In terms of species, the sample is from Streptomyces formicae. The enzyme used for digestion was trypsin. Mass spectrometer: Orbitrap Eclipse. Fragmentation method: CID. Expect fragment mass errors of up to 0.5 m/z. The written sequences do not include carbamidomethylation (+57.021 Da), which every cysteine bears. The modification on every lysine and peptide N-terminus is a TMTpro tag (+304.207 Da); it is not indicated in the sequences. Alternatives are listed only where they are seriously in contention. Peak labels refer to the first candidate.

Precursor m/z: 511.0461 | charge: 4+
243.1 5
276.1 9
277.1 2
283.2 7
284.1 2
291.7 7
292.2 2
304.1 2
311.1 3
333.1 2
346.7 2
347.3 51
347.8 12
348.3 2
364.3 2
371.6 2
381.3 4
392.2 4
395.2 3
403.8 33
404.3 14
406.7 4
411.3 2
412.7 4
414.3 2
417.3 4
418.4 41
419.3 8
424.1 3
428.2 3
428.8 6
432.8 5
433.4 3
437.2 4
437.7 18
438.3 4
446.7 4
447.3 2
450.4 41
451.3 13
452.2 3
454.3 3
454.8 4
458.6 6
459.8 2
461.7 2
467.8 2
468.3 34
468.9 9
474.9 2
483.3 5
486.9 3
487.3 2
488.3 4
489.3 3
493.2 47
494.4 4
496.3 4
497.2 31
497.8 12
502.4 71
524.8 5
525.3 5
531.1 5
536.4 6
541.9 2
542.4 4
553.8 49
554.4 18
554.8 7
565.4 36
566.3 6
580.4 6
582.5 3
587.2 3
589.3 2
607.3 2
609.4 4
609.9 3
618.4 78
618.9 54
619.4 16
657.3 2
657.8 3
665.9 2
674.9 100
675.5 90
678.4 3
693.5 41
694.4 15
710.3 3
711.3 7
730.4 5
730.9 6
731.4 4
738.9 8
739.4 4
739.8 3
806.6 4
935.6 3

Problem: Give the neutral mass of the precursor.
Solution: A neutral mass of 2040.155 Da follows from (m/z − 1.00728) × 4.

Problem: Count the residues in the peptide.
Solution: Peptide length = 11 residues.

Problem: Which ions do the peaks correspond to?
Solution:
- 674.9: y8^2
- 618.4: y7^2
- 553.8: y6^2
- 493.2: y9^3
- 693.5: b3
- 450.4: y8^3
- 418.4: b1
- 565.4: b2
- 468.3: b5^2
- 497.2: y5^2
- 694.4: b3 M+1
- 738.9: y9^2
- 419.3: b1 M+1
- 566.3: b2 M+1
- 806.6: b4
- 935.6: b5

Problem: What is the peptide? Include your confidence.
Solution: LFQLELEHFEK
Posterior probability: 99%
Also possible: n/a

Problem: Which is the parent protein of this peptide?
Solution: Proteasome subunit beta (prcB, A0ABY3WNF0), residues 111 to 121.

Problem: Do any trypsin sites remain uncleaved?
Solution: Zero missed sites.

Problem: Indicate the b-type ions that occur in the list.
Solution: b1, b2, b3, b4 and b5.